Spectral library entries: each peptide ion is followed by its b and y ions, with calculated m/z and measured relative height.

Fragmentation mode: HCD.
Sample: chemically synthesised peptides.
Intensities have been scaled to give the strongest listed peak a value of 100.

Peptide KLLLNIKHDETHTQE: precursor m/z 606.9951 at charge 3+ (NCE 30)
148.060;28(y1) 242.186;24(b2) 276.119;24(y2) 355.270;13(b3) 377.167;22(y3) 468.354;9(b4) 480.821;9(b8++) 498.704;46(y8++) 514.226;11(y4) 538.335;9(b9++)
562.752;7(y9++) 582.397;9(b5) 602.856;9(b10++) 615.273;15(y5) 619.294;4(y10++) 653.380;4(b11++) 676.315;20(y11++) 695.481;17(b6) 721.909;30(b12++) 732.857;39(y12++)
744.316;11(y6) 772.433;37(b13++) 789.400;100(y13++) 823.576;11(b7) 836.462;4(b14++) 845.942;78(y14++) 859.343;22(y7) 996.402;33(y8) 1124.497;9(y9) 1237.581;2(y10)

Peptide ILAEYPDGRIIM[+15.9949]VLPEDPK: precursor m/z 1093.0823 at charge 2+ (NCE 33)
147.113;9(y1) 227.175;5(b2) 244.166;100(y2) 298.213;5(b3) 359.193;5(y3) 427.255;7(b4) 585.288;32(y5) 590.318;1(b5) 694.866;4(b12++) 698.372;5(y6)
798.427;2(y14++) 802.398;1(b7) 879.958;4(y15++) 1241.689;1(b11) 1595.846;1(y14) 1600.877;8(b14) 1941.999;5(b17)

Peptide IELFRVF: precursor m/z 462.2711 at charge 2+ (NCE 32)
166.086;3(y1) 243.134;33(b2) 421.256;6(y3) 568.324;29(y4) 659.388;2(b5) 681.408;100(y5) 810.451;70(y6)

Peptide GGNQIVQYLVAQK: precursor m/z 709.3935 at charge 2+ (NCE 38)
115.050;25(b2) 147.113;30(y1) 229.093;58(b3) 275.171;22(y2) 346.208;100(y3) 357.152;55(b4) 445.277;58(y4) 470.236;18(b5) 558.361;24(y5) 721.424;33(y6)
849.483;19(y7) 948.551;54(y8) 1061.635;13(y9)

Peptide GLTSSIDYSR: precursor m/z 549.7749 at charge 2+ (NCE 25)
171.113;75(b2) 175.119;8(y1) 262.151;12(y2) 272.160;49(b3) 327.166;3(y5++) 359.193;5(b4) 370.682;4(y6++) 414.198;4(y7++) 425.214;28(y3) 446.225;8(b5)
464.722;61(y8++) 521.264;2(y9++) 540.241;78(y4) 559.309;3(b6) 653.325;64(y5) 674.336;2(b7) 740.357;99(y6) 827.389;100(y7) 928.437;85(y8)

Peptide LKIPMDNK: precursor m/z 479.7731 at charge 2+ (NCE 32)
147.113;14(y1) 242.186;40(b2) 261.156;19(y2) 302.642;2(y5++) 355.270;28(b3) 376.183;11(y3) 423.231;2(y7++) 507.223;5(y4) 604.276;100(y5) 717.360;37(y6)

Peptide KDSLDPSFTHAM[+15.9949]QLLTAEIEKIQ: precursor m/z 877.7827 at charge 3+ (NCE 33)
147.076;54(y1) 244.129;38(b2) 260.160;40(y2) 331.161;10(b3) 372.182;6(b7++) 388.255;46(y3) 444.245;8(b4) 517.298;23(y4) 559.272;100(b5) 564.770;17(b10++)
600.288;23(b11++) 630.382;10(y5) 673.806;21(b12++) 737.835;44(b13++) 743.357;6(b7) 759.425;8(y6) 794.377;42(b14++) 830.462;10(y7) 850.919;35(b15++) 890.425;8(b8)
901.443;15(b16++) 931.509;17(y8) 936.962;21(b17++) 991.473;17(b9) 1001.483;48(b18++) 1037.038;10(y18++) 1058.025;8(b19++) 1122.546;8(b20++) 1128.532;8(b10) 1199.569;6(b11)

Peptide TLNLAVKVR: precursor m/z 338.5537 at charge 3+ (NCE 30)
175.119;18(y1) 201.645;1(y3++) 215.139;6(b2) 251.179;4(y4++) 274.187;13(y2) 286.698;14(y5++) 329.182;4(b3) 343.240;21(y6++) 400.261;18(y7++) 402.282;35(y3)
456.803;8(y8++) 501.351;48(y4) 572.388;100(y5) 685.472;21(y6) 799.515;9(y7)

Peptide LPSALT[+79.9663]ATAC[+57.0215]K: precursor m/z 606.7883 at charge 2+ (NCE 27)
147.113;11(y1) 211.144;13(b2) 298.176;3(b3) 307.143;8(y2) 369.213;7(b4) 378.181;6(y3) 422.685;2(y7++) 479.228;7(y4) 482.297;5(b5) 550.246;100(y10++)
731.279;6(y6) 844.363;6(y7) 915.401;9(y8) 1002.433;30(y9) 1099.485;6(y10)

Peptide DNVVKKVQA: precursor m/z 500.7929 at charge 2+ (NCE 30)
218.114;10(y2) 230.077;100(b2) 329.146;42(b3) 386.258;12(y7++) 428.214;7(b4) 443.279;24(y8++) 445.277;14(y4) 456.269;9(b8++) 573.372;36(y5) 672.440;51(y6)
771.509;13(y7) 783.472;16(b7)

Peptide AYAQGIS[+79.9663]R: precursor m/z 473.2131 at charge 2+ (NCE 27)
175.119;6(y1) 235.108;100(b2) 306.145;24(b3) 320.644;5(y5++) 342.117;5(y2) 356.163;8(y6++) 434.203;4(b4) 437.695;4(y7++) 491.225;1(b5) 512.223;34(y4)
640.281;3(y5) 711.319;85(y6) 874.382;3(y7)

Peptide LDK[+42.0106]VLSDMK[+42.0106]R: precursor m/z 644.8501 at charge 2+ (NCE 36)
175.119;14(y1) 229.118;4(b2) 345.224;4(y2) 399.224;62(b3) 476.265;30(y3) 498.292;5(b4) 591.292;11(y4) 678.324;53(y5) 791.408;100(y6) 890.476;48(y7)
1060.582;9(y8) 1175.609;6(y9)